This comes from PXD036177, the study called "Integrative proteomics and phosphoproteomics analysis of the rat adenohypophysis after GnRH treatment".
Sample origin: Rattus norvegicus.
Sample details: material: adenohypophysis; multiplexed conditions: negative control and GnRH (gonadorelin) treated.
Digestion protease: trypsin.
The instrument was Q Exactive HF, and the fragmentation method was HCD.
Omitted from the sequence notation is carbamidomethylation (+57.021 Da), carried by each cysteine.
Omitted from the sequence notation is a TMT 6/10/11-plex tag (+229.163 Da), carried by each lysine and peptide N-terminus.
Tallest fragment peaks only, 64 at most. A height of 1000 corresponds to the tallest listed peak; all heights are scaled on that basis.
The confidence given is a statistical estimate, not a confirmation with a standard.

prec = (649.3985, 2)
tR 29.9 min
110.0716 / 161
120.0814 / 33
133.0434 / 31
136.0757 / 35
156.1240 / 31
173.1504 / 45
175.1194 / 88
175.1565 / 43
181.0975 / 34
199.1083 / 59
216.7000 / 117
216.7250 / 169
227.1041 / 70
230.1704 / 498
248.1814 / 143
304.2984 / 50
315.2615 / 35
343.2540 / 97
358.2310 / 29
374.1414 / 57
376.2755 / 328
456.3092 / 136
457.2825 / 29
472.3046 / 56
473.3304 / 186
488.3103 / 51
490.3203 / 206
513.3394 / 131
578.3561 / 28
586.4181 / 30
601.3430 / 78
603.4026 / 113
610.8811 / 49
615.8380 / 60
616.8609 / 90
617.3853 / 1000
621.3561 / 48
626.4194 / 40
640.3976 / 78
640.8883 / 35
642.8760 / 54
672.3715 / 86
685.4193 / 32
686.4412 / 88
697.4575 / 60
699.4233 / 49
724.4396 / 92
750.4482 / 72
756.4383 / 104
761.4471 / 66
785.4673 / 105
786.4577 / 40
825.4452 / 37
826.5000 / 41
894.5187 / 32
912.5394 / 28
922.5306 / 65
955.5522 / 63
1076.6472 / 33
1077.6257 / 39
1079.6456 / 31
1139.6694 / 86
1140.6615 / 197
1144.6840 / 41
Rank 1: LEEALHK (99%)
Elemental formula: C53[13C]8H102N12[15N]2O16; Calculated mass: 1296.7807 Da; Explained intensity: 32%; Cleavages seen: 6 of 6; Protein's organism: Rattus norvegicus; Measured neutral mass: 1296.782 Da; Order not shown by the fragments: none
Ions assigned: 110.0716 imm H, 230.1704 tag ion, 315.2615 a1, 343.2540 b1, 376.2755 y1, 472.3046 b2, 513.3394 y2, 601.3430 b3, 626.4194 y3, 640.3976 prec-H2O++, 640.8883 prec-NH3++, 672.3715 b4, 697.4575 y4, 785.4673 b5, 826.5000 y5, 922.5306 b6, 955.5522 y6